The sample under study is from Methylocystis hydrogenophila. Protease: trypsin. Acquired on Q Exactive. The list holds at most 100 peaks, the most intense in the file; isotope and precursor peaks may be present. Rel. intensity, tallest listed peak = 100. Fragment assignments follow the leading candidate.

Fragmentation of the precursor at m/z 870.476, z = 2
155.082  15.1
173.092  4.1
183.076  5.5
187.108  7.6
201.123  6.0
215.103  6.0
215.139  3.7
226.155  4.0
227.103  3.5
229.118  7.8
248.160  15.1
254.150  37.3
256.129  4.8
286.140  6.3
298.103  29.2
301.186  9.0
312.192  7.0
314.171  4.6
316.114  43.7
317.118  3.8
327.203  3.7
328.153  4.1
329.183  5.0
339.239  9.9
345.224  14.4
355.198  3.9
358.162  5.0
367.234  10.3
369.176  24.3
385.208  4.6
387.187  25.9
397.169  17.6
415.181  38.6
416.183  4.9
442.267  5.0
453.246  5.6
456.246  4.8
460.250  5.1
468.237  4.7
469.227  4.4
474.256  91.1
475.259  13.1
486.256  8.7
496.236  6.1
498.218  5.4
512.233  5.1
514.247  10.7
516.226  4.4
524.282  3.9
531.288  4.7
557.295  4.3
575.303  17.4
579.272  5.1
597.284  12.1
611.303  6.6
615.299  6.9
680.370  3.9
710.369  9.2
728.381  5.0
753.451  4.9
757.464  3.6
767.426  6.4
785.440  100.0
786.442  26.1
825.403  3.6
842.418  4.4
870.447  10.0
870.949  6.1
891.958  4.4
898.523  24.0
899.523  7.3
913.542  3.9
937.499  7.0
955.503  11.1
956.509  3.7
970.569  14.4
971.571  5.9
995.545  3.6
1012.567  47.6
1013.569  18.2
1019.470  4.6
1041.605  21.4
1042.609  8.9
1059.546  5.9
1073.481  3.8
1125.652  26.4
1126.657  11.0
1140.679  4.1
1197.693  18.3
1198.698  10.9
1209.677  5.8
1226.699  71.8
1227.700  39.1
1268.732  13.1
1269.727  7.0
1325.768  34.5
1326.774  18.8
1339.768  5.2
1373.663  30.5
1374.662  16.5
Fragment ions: 173.09 (a2), 183.08 (b2-H2O), 187.11 (int(DV-CO)), 201.12 (int(VT)), 215.10 (int(DV)), 215.14 (int(TL)), 227.10 (int(PE)), 248.16 (y2), 286.14 (int(ADV)), 298.10 (b3-H2O), 312.19 (int(PLT)), 314.17 (int(DVV)), 316.11 (b3), 317.12 (b3+i), 328.15 (int(TPE)), 329.18 (int(TLN)), 385.21 (int(ADVV)), 387.19 (a4), 397.17 (b4-H2O), 415.18 (b4), 416.18 (b4+i), 442.27 (int(TLNL)), 456.25 (y4-H2O), 474.26 (y4), 475.26 (y4+i), 486.26 (a5), 496.24 (b5-H2O), 514.25 (b5), 557.30 (y5-H2O), 575.30 (y5), 597.28 (b6-H2O), 615.30 (b6), 710.37 (b7-H2O), 728.38 (b7), 767.43 (y7-H2O), 785.44 (y7), 786.44 (y7+i), 825.40 (b8-NH3), 842.42 (b8), 898.52 (y8), 899.52 (y8+i), 937.50 (b9-H2O), 955.50 (b9), 956.51 (b9+i), 995.55 (y9-NH3), 1012.57 (y9), 1013.57 (y9+i), 1125.65 (y10), 1126.66 (y10+i), 1209.68 (y11-NH3), 1226.70 (y11), 1227.70 (y11+i), 1325.77 (y12), 1326.77 (y12+i)
Top candidate: EADVVTLNLPLTPETK
Conf.: firm
Alternatives: -
Molecular formula: C77H130N18O27
Bonds covered: 10 of 15
Observed mass: 1738.937 Da
Residues whose order the peaks leave open: E1-D3, P10-L11, P13-E14, T15-K16